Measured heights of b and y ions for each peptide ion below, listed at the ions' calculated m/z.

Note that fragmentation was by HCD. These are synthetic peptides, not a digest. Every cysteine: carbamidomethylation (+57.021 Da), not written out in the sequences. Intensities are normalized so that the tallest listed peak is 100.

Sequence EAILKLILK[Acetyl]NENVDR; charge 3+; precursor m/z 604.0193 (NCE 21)
- 175.119	7 [y1]
- 201.087	20 [b2]
- 290.146	14 [y2]
- 314.171	9 [b3]
- 316.654	2 [y5++]
- 373.675	18 [y6++]
- 389.214	12 [y3]
- 447.805	1 [b8++]
- 458.728	45 [y7++]
- 503.257	47 [y4]
- 515.270	60 [y8++]
- 532.858	10 [b9++]
- 571.812	6 [y9++]
- 589.879	2 [b10++]
- 628.354	10 [y10++]
- 632.300	40 [y5]
- 654.400	7 [b11++]
- 668.434	2 [b6]
- 692.401	47 [y11++]
- 746.343	100 [y6]
- 748.943	81 [y12++]
- 760.956	2 [b13++]
- 805.485	64 [y13++]
- 841.004	6 [y14++]
- 894.602	23 [b8]
- 916.448	27 [y7]
- 1029.532	9 [y8]
- 1064.708	2 [b9]

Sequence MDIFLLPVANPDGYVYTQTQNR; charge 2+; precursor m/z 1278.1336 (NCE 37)
- 175.119	9 [y1]
- 247.075	36 [b2]
- 289.162	6 [y2]
- 360.159	100 [b3]
- 417.220	6 [y3]
- 507.227	45 [b4]
- 518.268	12 [y4]
- 620.311	18 [b5]
- 646.327	8 [y5]
- 721.339	3 [y12++]
- 733.395	3 [b6]
- 747.374	15 [y6]
- 910.438	25 [y7]
- 1009.506	13 [y8]
- 1172.569	4 [y9]
- 1229.591	81 [y10]
- 1344.618	7 [y11]
- 1441.671	49 [y12]
- 1555.714	12 [y13]
- 1626.751	13 [y14]
- 1725.819	2 [y15]
- 1822.872	48 [y16]
- 1935.956	4 [y17]

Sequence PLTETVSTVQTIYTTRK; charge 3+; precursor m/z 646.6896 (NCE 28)
- 147.113	1 [y1]
- 211.144	31 [b2]
- 303.214	2 [y2]
- 312.192	8 [b3]
- 334.690	3 [y5++]
- 391.232	6 [y6++]
- 404.262	5 [y3]
- 441.234	7 [b4]
- 441.756	8 [y7++]
- 505.309	17 [y4]
- 505.785	9 [y8++]
- 542.282	5 [b5]
- 555.319	3 [y9++]
- 605.843	3 [y10++]
- 641.350	25 [b6]
- 649.359	16 [y11++]
- 668.373	61 [y5]
- 698.893	10 [y12++]
- 728.383	4 [b7]
- 749.417	23 [y13++]
- 781.457	23 [y6]
- 813.938	23 [y14++]
- 829.430	6 [b8]
- 864.462	100 [y15++]
- 882.504	40 [y7]
- 921.004	22 [y16++]
- 928.499	3 [b9]
- 1010.563	32 [y8]
- 1056.557	1 [b10]
- 1109.631	4 [y9]
- 1157.605	1 [b11]
- 1210.679	4 [y10]
- 1297.711	10 [y11]

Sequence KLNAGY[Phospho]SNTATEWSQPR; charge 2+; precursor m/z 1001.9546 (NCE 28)
- 175.119	10 [y1]
- 242.186	5 [b2]
- 272.172	100 [y2]
- 356.229	26 [b3]
- 400.230	26 [y3]
- 427.266	31 [b4]
- 484.288	12 [b5]
- 487.262	54 [y4]
- 673.342	75 [y5]
- 727.317	30 [b6]
- 802.384	38 [y6]
- 814.349	11 [b7]
- 824.344	6 [y14++]
- 881.365	15 [y15++]
- 903.432	70 [y7]
- 928.392	12 [b8]
- 937.907	16 [y16++]
- 974.469	52 [y8]
- 1029.440	16 [b9]
- 1075.517	33 [y9]
- 1100.477	18 [b10]
- 1189.560	33 [y10]
- 1201.525	4 [b11]
- 1276.592	55 [y11]
- 1330.568	24 [b12]
- 1516.647	13 [b13]
- 1519.621	19 [y12]
- 1576.643	52 [y13]
- 1603.679	4 [b14]
- 1647.680	38 [y14]
- 1731.737	17 [b15]
- 1761.723	15 [y15]

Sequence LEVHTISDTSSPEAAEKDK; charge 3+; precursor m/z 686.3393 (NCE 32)
- 147.113	9 [y1]
- 240.134	4 [b4++]
- 243.134	21 [b2]
- 262.140	9 [y2]
- 331.179	2 [y6++]
- 342.202	2 [b3]
- 390.235	12 [y3]
- 395.701	2 [y7++]
- 444.227	100 [y8++]
- 448.230	8 [b8++]
- 479.261	11 [b4]
- 487.743	21 [y9++]
- 498.753	12 [b9++]
- 519.277	12 [y4]
- 531.259	5 [y10++]
- 542.269	2 [b10++]
- 580.309	18 [b5]
- 581.783	2 [y11++]
- 590.314	22 [y5]
- 661.352	42 [y6]
- 682.812	4 [y13++]
- 693.393	15 [b6]
- 739.354	2 [y14++]
- 780.425	8 [b7]
- 789.878	7 [y15++]
- 790.394	31 [y7]
- 858.408	8 [y16++]
- 887.447	99 [y8]
- 895.452	24 [b8]
- 907.942	5 [y17++]
- 974.479	20 [y9]
- 996.500	13 [b9]
- 1061.511	9 [y10]
- 1083.532	6 [b10]
- 1162.559	3 [y11]
- 1170.564	9 [b11]
- 1364.618	4 [y13]
- 1477.702	2 [y14]

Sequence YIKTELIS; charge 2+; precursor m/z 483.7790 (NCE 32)
- 106.050	50 [y1]
- 219.134	18 [y2]
- 277.155	13 [b2]
- 318.174	2 [b5++]
- 374.716	6 [b6++]
- 405.250	6 [b3]
- 506.297	9 [b4]
- 635.340	43 [b5]
- 690.403	25 [y6]
- 748.424	100 [b6]
- 803.487	2 [y7]
- 861.508	5 [b7]